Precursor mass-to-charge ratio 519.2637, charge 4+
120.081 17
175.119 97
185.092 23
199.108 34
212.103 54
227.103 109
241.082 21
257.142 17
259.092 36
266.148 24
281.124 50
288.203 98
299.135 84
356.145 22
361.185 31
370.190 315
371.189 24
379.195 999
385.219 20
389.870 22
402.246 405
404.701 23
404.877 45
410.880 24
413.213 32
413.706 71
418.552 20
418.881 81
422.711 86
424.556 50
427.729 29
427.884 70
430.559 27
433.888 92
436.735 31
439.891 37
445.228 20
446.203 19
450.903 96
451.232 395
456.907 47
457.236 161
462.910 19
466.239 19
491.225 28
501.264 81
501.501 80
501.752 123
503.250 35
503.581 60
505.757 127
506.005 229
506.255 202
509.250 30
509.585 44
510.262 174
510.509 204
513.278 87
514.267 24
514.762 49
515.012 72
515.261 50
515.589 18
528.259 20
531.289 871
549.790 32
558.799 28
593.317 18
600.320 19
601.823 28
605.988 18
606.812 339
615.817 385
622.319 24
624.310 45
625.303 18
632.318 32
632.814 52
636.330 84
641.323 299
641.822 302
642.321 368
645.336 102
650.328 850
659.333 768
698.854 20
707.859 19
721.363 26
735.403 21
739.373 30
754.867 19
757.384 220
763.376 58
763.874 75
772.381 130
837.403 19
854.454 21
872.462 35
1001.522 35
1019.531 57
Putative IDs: {"EELHLLHFPNSPEENLR": 0.99}
Mods: none
Molecular formula: C92H140N26O29
Calculated mass: 2073.0280 Da
Mass error: -1.1 ppm
Bond coverage: 13 of 16
Peak assignments:
120.081 imm(F)
175.119 y1
185.092 int. SP
199.108 int. PE-CO
212.103 int. PN
227.103 int. PE
241.082 b2-H2O
257.142 y4-H2O++
259.092 b2
266.148 y4++
281.124 int. PNS-H2O
288.203 y2
299.135 int. PNS
356.145 int. PEE
370.190 y6-H2O++
379.195 y6++
385.219 y3-NH3
402.246 y3
410.880 b10+++
413.706 y7-H2O++
422.711 y7++
427.729 b7-H2O++
436.735 b7++
439.891 b11+++
446.203 int. FPNS
491.225 b4-H2O
501.264 b8-H2O++
513.278 y4-H2O
514.267 y4-NH3
514.762 parent-H2O++++
515.012 parent-NH3++++
515.261 b13+++
528.259 y9++
531.289 y4
549.790 b9-H2O++
558.799 b9++
605.988 y15+++
606.812 b10-H2O++
615.817 b10++
622.319 b5
642.321 y5-H2O
650.328 b11-H2O++
659.333 b11++
698.854 b12-H2O++
707.859 b12++
735.403 b6
739.373 y6-H2O
757.384 y6
763.376 b13-H2O++
763.874 b13-NH3++
772.381 b13++
854.454 b7-H2O
872.462 b7
1001.522 b8-H2O
1019.531 b8

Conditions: For these spectra the fragmentation method was HCD. Material: synthetic peptides.